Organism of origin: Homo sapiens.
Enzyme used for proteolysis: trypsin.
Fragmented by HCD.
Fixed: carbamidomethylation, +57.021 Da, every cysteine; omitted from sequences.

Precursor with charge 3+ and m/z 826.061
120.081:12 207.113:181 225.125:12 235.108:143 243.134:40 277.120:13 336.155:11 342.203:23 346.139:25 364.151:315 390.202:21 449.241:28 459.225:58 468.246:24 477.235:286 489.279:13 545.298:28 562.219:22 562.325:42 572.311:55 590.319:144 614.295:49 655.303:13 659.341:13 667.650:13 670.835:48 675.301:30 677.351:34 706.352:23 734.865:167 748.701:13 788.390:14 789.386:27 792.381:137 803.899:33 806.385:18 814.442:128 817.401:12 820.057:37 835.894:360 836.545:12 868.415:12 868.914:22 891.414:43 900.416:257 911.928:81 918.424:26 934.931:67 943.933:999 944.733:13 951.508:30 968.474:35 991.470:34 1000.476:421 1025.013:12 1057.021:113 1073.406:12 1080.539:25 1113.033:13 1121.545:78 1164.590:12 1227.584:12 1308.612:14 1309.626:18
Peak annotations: y17++ (943.933), y18++ (1000.476), y15++ (835.894), b3 (364.151), b4 (477.235), y16++ (900.416), a2 (207.113), y13++ (734.865), b5 (590.319), b2 (235.108), y14++ (792.381), y7 (814.442), y19++ (1057.021), y17-CH4SO++ (911.928), y20++ (1121.545), y17-H2O++ (934.931), b4-H2O (459.225), b5-H2O (572.311), y10++ (614.295), y11++ (670.835), y16-H2O++ (891.414), a5 (562.325), internal EL (243.134), p-H2O+++ (820.057), y18-CH4SO++ (968.474), b6 (677.351), y18-H2O++ (991.470), y15-CH4SO++ (803.899), y8 (951.508), a4 (449.241), b3-H2O (346.139), y9 (1080.539), y12++ (706.352), y16-CH4SO++ isotope (868.914), internal FEL (390.202), b7-H2O (788.390), b6-H2O (659.341), internal FE (277.120), y4 (489.279), y20-NH3++ (1113.033), y19-CH4SO++ (1025.013), internal EL-H2O (225.125), y16-CH4SO++ (868.415), immonium F (120.081), y10 (1227.584), a3 (336.155)
Plausible peptides:
  SFELLSESDGALM(+15.99)EHPEVSQVR (confidence 99%)
Modified residues: oxidation on M13; Calculated mass: 2475.1588 Da; Share of listed intensity explained: 93%; Order taken from the database: S1-F2, P16-V18, S19-R22